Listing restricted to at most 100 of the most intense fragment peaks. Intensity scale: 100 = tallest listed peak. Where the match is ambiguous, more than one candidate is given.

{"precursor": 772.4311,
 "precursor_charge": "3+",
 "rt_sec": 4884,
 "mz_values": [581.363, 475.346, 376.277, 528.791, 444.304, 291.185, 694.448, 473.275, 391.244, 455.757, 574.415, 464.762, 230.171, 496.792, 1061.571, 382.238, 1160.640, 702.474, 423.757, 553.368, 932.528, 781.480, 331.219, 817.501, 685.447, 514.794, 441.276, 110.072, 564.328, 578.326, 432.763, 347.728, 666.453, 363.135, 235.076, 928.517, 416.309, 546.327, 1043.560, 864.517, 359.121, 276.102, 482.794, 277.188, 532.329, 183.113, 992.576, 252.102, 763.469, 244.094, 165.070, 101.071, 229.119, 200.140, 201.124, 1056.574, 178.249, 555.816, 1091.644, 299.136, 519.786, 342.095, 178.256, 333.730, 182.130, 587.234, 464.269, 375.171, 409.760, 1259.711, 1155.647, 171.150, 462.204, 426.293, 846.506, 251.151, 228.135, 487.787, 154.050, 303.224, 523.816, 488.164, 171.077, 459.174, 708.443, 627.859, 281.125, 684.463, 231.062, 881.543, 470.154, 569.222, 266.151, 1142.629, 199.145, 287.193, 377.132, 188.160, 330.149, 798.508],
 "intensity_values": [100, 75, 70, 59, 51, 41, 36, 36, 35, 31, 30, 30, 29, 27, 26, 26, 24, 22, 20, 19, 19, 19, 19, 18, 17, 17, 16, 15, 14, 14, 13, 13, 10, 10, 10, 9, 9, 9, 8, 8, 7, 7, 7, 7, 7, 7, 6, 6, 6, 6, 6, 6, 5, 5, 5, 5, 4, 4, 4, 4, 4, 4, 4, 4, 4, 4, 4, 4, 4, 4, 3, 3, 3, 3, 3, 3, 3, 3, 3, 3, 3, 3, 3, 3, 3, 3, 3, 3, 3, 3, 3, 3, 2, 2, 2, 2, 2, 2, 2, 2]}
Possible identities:
1) [TMT6plex]-TIHISM[Oxidation]QVVEDDQVVK[TMT6plex] (confidence 0.99)
Mass error: +4.6 ppm
Explained intensity: 79%
Cleavages seen: 15 of 15
Source protein: Large ribosomal subunit protein bL25 (rplY, B8FW28)
Precursor neutral mass: 2314.271 Da
Stretches of unproven order: none
Assignments: {"y1": 376.277, "y2": 475.346, "y3": 574.415, "y4": 702.474, "y5": 817.501, "y6": 932.528, "y7": 1061.571, "y8": 1160.640, "y9": 1259.711, "b1": 331.219, "b2": 444.304, "b3": 581.363, "b3(2+)": 291.185, "b4": 694.448, "b4(2+)": 347.728, "b5": 781.480, "b5(2+)": 391.244, "b6": 928.517, "b6(2+)": 464.762, "b7": 1056.574, "b7(2+)": 528.791, "b8": 1155.647, "b8(2+)": 578.326, "b9(2+)": 627.859, "y4-18": 684.463, "y4-17": 685.447, "y7-18": 1043.560, "y8-18": 1142.629, "b2-18": 426.293, "b5-18": 763.469, "b5-18(2+)": 382.238, "b6-64": 864.517, "b6-18(2+)": 455.757, "b7-64": 992.576, "b7-18(2+)": 519.786, "b8-64": 1091.644, "a1": 303.224, "a2": 416.309, "a3": 553.368, "a4": 666.453, "VV-28 internal": 171.150, "IS-18 internal": 183.113, "VV internal": 199.145, "QV-28 internal": 200.140, "IS internal": 201.124, "QV internal": 228.135, "VE internal": 229.119, "DD internal": 231.062, "SM[Oxidation] internal": 235.076, "DQ internal": 244.094, "IH internal": 251.151, "M[Oxidation]Q internal": 276.102, "DDQ internal": 359.121, "SM[Oxidation]Q internal": 363.135, "M[Oxidation]QV internal": 375.171, "VEDD internal": 459.174, "SM[Oxidation]QV internal": 462.204, "EDDQ internal": 488.164, "imm(Q)": 101.071, "imm(H)": 110.072, "whole tag": 230.171}

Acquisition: Taxon: Desulfitobacterium hafniense DCB-2. Sample conditions: strain: DCB-2; material: cells; extract: OFF-Gel peptide fraction; fraction: 03. The proteins were cleaved with trypsin. Instrument used: Orbitrap Fusion Lumos. Fragmentation used: HCD.